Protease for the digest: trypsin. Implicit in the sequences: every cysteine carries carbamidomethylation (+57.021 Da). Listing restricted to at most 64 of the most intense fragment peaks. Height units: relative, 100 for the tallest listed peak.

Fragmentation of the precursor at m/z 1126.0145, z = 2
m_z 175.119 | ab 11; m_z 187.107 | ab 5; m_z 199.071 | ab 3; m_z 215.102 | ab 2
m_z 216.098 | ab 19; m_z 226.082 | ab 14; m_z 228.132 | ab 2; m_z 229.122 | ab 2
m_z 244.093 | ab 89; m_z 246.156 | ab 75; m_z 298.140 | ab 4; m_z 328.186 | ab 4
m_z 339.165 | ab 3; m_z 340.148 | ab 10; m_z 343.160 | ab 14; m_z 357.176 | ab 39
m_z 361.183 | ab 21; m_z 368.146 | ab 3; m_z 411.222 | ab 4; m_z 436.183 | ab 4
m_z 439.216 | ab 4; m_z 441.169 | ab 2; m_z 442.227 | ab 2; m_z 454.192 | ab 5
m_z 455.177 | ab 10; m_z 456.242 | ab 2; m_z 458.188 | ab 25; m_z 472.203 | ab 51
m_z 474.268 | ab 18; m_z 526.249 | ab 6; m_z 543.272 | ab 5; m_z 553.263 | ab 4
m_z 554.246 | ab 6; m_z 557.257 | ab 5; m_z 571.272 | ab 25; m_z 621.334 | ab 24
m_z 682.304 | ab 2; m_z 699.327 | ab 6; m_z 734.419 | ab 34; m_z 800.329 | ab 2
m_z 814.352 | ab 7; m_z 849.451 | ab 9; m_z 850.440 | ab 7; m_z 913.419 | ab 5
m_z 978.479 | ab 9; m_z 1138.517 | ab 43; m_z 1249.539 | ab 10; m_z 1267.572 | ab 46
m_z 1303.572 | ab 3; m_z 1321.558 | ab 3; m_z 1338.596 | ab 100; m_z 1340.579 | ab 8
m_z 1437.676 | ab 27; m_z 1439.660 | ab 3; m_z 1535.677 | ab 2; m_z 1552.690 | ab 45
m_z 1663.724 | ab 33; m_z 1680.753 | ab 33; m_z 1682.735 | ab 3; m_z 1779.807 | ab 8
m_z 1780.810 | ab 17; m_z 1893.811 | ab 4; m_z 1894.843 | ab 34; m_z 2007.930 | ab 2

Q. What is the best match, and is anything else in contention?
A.
- NEIDVQDVAECEDLFLDAR (99%)

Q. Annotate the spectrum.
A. 175.12 (y1) | 246.16 (y2) | 361.18 (y3) | 474.27 (y4) | 621.33 (y5) | 734.42 (y6) | 849.45 (y7) | 978.48 (y8) | 1138.52 (y9) | 1267.57 (y10) | 1338.60 (y11) | 1437.68 (y12) | 1552.69 (y13) | 1680.75 (y14) | 1779.81 (y15) | 1894.84 (y16) | 2007.93 (y17) | 244.09 (b2) | 357.18 (b3) | 472.20 (b4) | 571.27 (b5) | 699.33 (b6) | 814.35 (b7) | 913.42 (b8) | 1249.54 (y10-18) | 1321.56 (y11-17) | 1535.68 (y13-17) | 1663.72 (y14-17) | 226.08 (b2-18) | 339.17 (b3-18) | 340.15 (b3-17) | 454.19 (b4-18) | 455.18 (b4-17) | 553.26 (b5-18) | 554.25 (b5-17) | 682.30 (b6-17) | 216.10 (a2) | 543.27 (a5) | 187.11 (internal DV-28) | 215.10 (internal DV) | 228.13 (internal VQ) | 328.19 (internal IDV) | 343.16 (internal DVQ) | 442.23 (internal VQDV) | 456.24 (internal IDVQ) | 458.19 (internal DVQD)

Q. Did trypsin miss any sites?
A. None present.